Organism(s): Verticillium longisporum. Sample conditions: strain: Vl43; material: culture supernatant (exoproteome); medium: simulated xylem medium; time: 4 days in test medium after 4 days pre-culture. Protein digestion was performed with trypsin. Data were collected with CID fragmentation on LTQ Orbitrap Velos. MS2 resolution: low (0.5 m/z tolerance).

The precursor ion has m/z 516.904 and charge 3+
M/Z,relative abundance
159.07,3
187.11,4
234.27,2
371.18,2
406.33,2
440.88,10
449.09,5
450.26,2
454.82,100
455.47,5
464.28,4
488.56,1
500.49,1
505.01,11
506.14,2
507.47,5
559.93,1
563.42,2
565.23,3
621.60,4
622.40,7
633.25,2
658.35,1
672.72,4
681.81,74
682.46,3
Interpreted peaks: 159.07 (a2), 187.11 (b2), 464.28 (b8^2), 622.40 (y6), 681.81 (y12^2)
Candidates:
1. DAPM[Oxidation]FHIVTN[Deamidated]GN[Deamidated]SK (80%)